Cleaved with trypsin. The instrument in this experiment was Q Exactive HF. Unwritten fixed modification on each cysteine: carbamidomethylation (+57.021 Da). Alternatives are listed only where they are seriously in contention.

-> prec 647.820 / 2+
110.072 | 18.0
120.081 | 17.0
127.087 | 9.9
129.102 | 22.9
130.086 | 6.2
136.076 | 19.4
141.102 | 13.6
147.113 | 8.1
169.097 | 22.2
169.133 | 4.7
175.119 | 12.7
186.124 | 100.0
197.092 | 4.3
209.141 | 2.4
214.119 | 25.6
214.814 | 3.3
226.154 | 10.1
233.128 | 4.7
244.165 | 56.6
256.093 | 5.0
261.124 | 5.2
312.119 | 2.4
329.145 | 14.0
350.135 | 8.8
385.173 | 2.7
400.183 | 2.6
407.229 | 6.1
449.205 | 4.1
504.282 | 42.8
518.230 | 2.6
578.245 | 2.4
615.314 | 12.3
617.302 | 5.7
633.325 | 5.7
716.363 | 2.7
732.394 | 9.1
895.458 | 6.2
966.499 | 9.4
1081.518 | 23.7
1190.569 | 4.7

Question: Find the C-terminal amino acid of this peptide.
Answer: K, lysine.

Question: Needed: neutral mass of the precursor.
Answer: 1293.625 Da [(m/z − 1.00728) × 2].

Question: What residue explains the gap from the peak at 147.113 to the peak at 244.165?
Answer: A residue mass of 97.053, that of proline (P), matches the observed gap of 97.052.

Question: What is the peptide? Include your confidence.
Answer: NVDAYVEPYPK (0.99)

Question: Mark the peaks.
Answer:
129.102 y1-H2O
130.086 y1-NH3
136.076 immonium Y
147.113 y1
186.124 a2
197.092 b2-NH3
214.119 b2
226.154 y2-H2O
233.128 int(PY-CO)
244.165 y2
261.124 int(PY)
312.119 b3-NH3
329.145 b3
350.135 int(DAY)
400.183 b4
407.229 y3
449.205 int(VDAY)
504.282 y4
615.314 y5-H2O
633.325 y5
732.394 y6
895.458 y7
966.499 y8
1081.518 y9

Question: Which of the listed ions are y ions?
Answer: y1, y2, y3, y4, y5, y6, y7, y8 and y9.

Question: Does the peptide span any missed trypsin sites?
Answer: None were missed.